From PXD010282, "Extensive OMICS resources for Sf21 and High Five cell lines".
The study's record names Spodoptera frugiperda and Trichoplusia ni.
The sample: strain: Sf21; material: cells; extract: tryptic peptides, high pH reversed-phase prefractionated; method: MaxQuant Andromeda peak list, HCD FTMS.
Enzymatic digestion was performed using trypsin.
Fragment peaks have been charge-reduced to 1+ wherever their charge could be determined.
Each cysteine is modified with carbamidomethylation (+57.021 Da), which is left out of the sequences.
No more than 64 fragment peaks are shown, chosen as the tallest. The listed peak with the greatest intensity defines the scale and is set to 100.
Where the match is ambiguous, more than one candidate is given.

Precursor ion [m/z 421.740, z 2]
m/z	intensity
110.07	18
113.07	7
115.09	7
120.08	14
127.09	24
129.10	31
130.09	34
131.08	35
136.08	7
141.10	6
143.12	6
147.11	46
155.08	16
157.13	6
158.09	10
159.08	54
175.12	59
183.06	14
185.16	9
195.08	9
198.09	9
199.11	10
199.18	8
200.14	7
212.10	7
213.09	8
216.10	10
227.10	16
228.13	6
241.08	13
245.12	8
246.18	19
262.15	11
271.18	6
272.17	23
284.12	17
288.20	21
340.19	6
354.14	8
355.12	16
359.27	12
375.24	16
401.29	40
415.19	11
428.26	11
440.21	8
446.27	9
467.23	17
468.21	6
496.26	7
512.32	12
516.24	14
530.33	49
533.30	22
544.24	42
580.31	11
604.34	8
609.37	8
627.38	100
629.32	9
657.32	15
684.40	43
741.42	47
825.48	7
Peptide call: TGGPEIIR - secure, 99%
Mods: none; Molecular formula: C36H63N11O12; Matched intensity: 51%; Neutral mass: 841.465 Da; Order not fixed by the main ion series: none
Fragment matches: 127.09 internal-GP-CO, 131.08 a2, 155.08 internal-GP, 158.09 y1-NH3, 159.08 b2, 175.12 y1, 198.09 b3-H2O, 199.11 internal-PE-CO, 212.10 internal-GGP, 216.10 b3, 227.10 internal-PE, 271.18 y2-NH3, 284.12 internal-GPE, 288.20 y2, 340.19 internal-PEI, 401.29 y3, 512.32 y4-H2O, 530.33 y4, 609.37 y5-H2O, 627.38 y5, 684.40 y6, 741.42 y7